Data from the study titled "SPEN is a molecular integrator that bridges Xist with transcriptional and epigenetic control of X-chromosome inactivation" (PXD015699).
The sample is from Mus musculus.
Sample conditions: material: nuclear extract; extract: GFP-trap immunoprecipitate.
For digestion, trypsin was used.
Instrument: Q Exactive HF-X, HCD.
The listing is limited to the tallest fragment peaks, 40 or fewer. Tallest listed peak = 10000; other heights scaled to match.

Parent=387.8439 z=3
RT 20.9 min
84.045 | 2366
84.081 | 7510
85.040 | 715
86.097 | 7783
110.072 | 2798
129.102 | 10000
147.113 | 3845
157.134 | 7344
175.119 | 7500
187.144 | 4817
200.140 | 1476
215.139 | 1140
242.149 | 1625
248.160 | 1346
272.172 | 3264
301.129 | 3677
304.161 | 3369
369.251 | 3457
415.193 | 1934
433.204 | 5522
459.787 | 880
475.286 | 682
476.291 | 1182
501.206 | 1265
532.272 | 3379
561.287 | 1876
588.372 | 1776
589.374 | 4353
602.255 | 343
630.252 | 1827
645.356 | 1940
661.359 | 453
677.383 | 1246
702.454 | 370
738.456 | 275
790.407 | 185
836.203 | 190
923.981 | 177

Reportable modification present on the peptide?
None to report.

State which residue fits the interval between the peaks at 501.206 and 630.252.
The gap is 129.046, which matches glutamate (E), residue mass 129.043.

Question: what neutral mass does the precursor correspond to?
Subtract 1.00728 from the m/z and multiply the result by 3: 1160.510 Da.

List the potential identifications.
YHAEEVEER 99%

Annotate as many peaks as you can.
- 84.045: immonium E-H2O
- 110.072: immonium H
- 175.119: y(1)
- 301.129: b(2)
- 304.161: y(2)
- 415.193: y(3)-H2O
- 433.204: y(3)
- 501.206: b(4)
- 532.272: y(4)
- 602.255: a(5)
- 630.252: b(5)

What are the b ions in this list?
b2, b4 and b5.